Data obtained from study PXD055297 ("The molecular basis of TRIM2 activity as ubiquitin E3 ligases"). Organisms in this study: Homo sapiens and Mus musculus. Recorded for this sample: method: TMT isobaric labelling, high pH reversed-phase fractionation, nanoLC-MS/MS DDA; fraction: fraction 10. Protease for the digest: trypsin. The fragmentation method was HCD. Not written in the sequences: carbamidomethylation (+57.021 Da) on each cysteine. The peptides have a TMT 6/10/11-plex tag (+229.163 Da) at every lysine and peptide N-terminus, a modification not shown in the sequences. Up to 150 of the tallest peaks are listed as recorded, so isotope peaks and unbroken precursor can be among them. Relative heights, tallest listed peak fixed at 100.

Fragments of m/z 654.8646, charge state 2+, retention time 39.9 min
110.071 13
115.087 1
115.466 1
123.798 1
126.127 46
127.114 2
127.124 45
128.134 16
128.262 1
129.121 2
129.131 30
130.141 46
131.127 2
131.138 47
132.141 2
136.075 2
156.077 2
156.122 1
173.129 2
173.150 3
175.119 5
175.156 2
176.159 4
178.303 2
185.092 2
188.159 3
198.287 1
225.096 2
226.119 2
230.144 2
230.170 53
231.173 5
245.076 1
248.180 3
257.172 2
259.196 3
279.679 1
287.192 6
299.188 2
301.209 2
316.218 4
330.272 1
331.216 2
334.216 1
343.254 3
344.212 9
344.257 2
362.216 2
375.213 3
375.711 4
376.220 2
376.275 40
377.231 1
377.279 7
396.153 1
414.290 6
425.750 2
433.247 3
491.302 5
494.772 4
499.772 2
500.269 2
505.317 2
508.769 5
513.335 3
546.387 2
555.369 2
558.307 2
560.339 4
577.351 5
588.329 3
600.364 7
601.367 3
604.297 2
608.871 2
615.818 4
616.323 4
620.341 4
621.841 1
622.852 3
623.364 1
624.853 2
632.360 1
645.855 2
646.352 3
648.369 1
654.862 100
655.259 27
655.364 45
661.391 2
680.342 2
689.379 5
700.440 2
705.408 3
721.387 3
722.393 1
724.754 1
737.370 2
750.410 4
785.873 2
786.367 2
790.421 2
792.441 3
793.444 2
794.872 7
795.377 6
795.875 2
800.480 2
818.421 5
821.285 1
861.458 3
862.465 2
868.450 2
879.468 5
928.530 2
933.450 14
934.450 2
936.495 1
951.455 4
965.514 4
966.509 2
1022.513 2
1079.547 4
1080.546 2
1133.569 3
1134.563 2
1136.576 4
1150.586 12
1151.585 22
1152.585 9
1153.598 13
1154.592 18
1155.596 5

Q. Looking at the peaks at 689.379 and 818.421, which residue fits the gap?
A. Difference 129.042, in line with glutamate (E) (residue mass 129.043).

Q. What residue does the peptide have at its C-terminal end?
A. Lysine [K].

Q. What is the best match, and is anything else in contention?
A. GGPFTEDK - near certain, 99%

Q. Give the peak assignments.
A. 126.13 is tag reporter, 127.12 is tag reporter, 128.13 is tag reporter, 129.13 is tag reporter, 130.14 is tag reporter, 131.14 is tag reporter, 132.14 is tag reporter isotope, 230.17 is tag ion, 231.17 is tag ion isotope, 259.20 is a1, 287.19 is b1, 316.22 is a2, 344.21 is b2, 376.28 is y1, 377.28 is y1 isotope, 491.30 is y2, 560.34 is a4, 588.33 is b4, 620.34 is y3, 645.86 is parent-H2O 2+, 646.35 is parent-NH3 2+, 654.86 is parent 2+, 655.36 is parent 2+ isotope, 689.38 is b5, 721.39 is y4, 722.39 is y4 isotope, 790.42 is a6, 818.42 is b6, 868.45 is y5, 933.45 is b7, 934.45 is b7 isotope, 965.51 is y6, 966.51 is y6 isotope

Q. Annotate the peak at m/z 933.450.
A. Identity of m/z 933.450: b7 - the first 7 residues (GGPFTED), charge 1+.

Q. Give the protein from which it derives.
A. Solute carrier family 15 member 4 (Slc15a4, Q91W98, Mus musculus), residues 305 to 312.